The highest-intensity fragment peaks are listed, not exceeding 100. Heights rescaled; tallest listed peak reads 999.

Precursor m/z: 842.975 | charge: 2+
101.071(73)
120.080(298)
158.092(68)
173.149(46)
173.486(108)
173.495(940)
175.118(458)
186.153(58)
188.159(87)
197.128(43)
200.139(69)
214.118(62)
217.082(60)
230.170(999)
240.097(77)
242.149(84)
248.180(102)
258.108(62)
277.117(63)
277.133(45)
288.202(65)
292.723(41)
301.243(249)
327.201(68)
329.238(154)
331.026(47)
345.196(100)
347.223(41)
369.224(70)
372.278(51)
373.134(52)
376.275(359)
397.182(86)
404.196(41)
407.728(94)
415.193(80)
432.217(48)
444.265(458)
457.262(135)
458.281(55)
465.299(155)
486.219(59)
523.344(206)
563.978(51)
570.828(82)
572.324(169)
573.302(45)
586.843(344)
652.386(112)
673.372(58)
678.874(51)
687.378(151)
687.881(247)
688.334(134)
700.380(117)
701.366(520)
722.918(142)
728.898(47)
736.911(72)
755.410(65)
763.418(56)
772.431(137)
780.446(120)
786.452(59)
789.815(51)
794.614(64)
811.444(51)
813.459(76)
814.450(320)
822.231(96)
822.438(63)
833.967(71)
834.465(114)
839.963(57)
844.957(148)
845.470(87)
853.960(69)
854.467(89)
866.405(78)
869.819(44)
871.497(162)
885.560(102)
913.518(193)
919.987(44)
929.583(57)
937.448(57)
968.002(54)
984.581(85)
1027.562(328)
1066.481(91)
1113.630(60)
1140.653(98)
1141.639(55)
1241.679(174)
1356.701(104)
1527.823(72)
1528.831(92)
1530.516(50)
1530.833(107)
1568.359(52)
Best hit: (+229.16)-VDQEIVNIIQER
P(correct): 0.99
Formula: C70[13C]4H126N19[15N]O24; Calculated monoisotopic mass: 1683.9358 Da; Explained intensity: 43%; Cleavages seen: 10 of 11; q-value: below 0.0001; Observed mass: 1683.935 Da
Labelled peaks: intact tag at 230.170 | b4+ at 701.366 | y1+ at 175.118 | b2+ at 444.265 | b7+ at 1027.562 | b5+ at 814.450 | a1+ at 301.243 | b6+ at 913.518 | y10+ at 1241.679 | b3+ at 572.324 | y7+ at 871.497 | b1+ at 329.238 | y6+ at 772.431 | precursor-NH3++ at 834.465 | y11+ at 1356.701 | b8+ at 1140.653 | y7-NH3+ at 854.467 | y8+ at 984.581 | y3-NH3+ at 415.193 | imm. Q at 101.071 | precursor-H2O++ at 833.967 | internal IVN at 327.201 | y1-NH3+ at 158.092 | y6-NH3+ at 755.410 | y9+ at 1113.630 | internal DQEI at 486.219 | a5+ at 786.452 | a4+ at 673.372 | internal DQE at 373.134 | y3+ at 432.217

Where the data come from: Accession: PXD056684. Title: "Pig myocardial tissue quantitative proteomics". Organism: Sus scrofa domesticus. Conditions of this sample: strain: Large White; material: myocardial tissue. The peptides come from proteins digested with trypsin. Spectra were recorded on Orbitrap Fusion using HCD fragmentation.